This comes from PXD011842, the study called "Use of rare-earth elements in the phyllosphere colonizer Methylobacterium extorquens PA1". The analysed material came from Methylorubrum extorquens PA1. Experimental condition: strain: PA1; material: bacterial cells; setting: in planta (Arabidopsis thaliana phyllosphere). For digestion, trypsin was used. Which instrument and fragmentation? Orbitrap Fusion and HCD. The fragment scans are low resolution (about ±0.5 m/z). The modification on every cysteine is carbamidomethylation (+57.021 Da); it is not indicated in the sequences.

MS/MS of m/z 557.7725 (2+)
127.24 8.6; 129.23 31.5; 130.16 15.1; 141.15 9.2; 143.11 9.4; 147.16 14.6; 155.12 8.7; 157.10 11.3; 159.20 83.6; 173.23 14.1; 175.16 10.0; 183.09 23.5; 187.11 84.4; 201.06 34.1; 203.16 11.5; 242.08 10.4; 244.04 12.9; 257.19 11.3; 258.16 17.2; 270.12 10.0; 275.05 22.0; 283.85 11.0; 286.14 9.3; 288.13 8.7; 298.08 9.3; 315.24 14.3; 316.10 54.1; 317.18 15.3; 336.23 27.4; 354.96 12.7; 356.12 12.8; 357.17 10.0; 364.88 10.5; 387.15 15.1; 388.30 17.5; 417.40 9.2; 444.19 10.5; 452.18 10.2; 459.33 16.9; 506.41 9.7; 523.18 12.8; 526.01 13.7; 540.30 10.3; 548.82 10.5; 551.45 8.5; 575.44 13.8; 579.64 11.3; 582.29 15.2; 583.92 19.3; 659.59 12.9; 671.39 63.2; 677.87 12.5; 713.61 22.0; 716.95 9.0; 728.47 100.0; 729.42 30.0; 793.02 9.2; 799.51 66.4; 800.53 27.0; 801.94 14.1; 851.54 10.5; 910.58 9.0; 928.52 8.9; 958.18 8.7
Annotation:
* 129.23 = y1-H2O+
* 147.16 = y1+
* 159.20 = a2+
* 187.11 = b2+
* 257.19 = y2-H2O+
* 258.16 = y2-NH3+
* 288.13 = a3+
* 298.08 = b3-H2O+
* 316.10 = b3+
* 336.23 = y6++
* 364.88 = y7++
* 387.15 = b4+
* 388.30 = y3+
* 444.19 = b5+
* 459.33 = y4+
* 523.18 = b6-H2O+
* 548.82 = precursor-H2O++
* 671.39 = y6+
* 728.47 = y7+
* 729.42 = y7+ isotope
* 799.51 = y8+
* 800.53 = y8+ isotope
* 928.52 = y9+
Assignment: DAEAGPDALQK - firm, 99%
Molecular formula: C46H75N13O19; Calculated monoisotopic mass: 1113.5302 Da; Explained intensity: 58%; Cleavages seen: 7 of 10; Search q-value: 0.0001; Neutral mass: 1113.530 Da